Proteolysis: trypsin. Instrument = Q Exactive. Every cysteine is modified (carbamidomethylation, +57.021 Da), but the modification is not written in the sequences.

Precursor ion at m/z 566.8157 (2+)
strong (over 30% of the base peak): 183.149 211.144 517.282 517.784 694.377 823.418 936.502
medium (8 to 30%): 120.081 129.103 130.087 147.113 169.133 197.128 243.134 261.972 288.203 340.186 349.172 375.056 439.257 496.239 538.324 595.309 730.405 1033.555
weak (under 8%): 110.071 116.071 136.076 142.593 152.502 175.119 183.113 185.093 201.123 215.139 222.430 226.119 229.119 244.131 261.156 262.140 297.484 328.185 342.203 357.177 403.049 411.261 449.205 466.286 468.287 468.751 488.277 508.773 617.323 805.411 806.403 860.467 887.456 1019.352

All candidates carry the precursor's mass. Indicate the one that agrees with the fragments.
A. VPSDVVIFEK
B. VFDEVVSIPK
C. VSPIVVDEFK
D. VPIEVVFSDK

The answer is D. Count the b and y ions that match: 6 for A, 3 for B, 3 for C and 14 for D.

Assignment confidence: near certain, 99%
Ions assigned:
* 147.113 = y1
* 262.140 = y2
* 349.172 = y3
* 496.239 = y4
* 595.309 = y5
* 694.377 = y6
* 823.418 = y7
* 936.502 = y8
* 468.751 = y8(2+)
* 1033.555 = y9
* 517.282 = y9(2+)
* 197.128 = b2
* 439.257 = b4
* 538.324 = b5
* 129.103 = y1-H2O
* 130.087 = y1-NH3
* 244.131 = y2-H2O
* 805.411 = y7-H2O
* 508.773 = y9-NH3(2+)
* 169.133 = a2
* 411.261 = a4
* 183.149 = int PI-CO
* 201.123 = int EV-CO
* 211.144 = int PI
* 215.139 = int IE-CO
* 229.119 = int EV
* 243.134 = int IE
* 328.185 = int EVV
* 340.186 = int PIE
* 342.203 = int IEV
* 449.205 = int VFSD
* 120.081 = imm. F